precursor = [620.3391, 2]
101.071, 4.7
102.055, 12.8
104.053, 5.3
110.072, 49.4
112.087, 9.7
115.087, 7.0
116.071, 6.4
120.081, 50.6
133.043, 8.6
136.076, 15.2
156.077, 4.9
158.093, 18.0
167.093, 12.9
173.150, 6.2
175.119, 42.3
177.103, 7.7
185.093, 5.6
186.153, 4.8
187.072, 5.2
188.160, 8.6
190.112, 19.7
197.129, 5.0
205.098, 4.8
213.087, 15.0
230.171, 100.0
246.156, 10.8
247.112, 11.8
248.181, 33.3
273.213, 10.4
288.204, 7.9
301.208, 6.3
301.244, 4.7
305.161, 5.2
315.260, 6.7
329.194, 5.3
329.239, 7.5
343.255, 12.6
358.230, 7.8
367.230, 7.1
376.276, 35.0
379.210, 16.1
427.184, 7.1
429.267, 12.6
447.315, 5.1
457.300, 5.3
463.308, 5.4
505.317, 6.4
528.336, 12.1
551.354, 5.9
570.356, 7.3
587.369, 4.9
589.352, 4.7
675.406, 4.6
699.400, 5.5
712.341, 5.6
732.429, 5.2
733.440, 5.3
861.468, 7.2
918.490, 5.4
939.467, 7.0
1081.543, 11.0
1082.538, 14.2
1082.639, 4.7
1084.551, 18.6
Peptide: (tmt)-AGAVFGEGFR, probability 99%
Modified residues: a TMT 6/10/11-plex tag on the N-terminus; Chemical formula: C54[13C]4H87N14[15N]O15; Calculated mass: 1238.6611 Da; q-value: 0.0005; Organism: Oreochromis niloticus; Peptide ends: one end was not made by the enzyme
Ions assigned:
101.071, 4.7 none
102.055, 12.8 imm E
104.053, 5.3 none
110.072, 49.4 none
112.087, 9.7 imm R-NH3
115.087, 7.0 none
116.071, 6.4 none
120.081, 50.6 imm F
133.043, 8.6 none
136.076, 15.2 none
156.077, 4.9 none
158.093, 18.0 y1-NH3
167.093, 12.9 none
173.150, 6.2 none
175.119, 42.3 y1
177.103, 7.7 none
185.093, 5.6 none
186.153, 4.8 none
187.072, 5.2 none
188.160, 8.6 none
190.112, 19.7 none
197.129, 5.0 none
205.098, 4.8 none
213.087, 15.0 none
230.171, 100.0 whole tag
246.156, 10.8 none
247.112, 11.8 none
248.181, 33.3 none
273.213, 10.4 a1
288.204, 7.9 none
301.208, 6.3 b1
301.244, 4.7 none
305.161, 5.2 y2-NH3
315.260, 6.7 none
329.194, 5.3 none
329.239, 7.5 none
343.255, 12.6 none
358.230, 7.8 b2
367.230, 7.1 none
376.276, 35.0 none
379.210, 16.1 y3
427.184, 7.1 none
429.267, 12.6 b3
447.315, 5.1 none
457.300, 5.3 none
463.308, 5.4 none
505.317, 6.4 none
528.336, 12.1 b4
551.354, 5.9 none
570.356, 7.3 none
587.369, 4.9 none
589.352, 4.7 none
675.406, 4.6 b5
699.400, 5.5 none
712.341, 5.6 y6
732.429, 5.2 b6
733.440, 5.3 none
861.468, 7.2 b7
918.490, 5.4 b8
939.467, 7.0 y9
1081.543, 11.0 none
1082.538, 14.2 none
1082.639, 4.7 none
1084.551, 18.6 none

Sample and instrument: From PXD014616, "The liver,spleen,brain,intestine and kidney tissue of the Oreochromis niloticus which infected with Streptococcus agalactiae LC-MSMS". The material is from Oreochromis niloticus niloticus. enzyme=trypsin. Acquired on Q Exactive with HCD.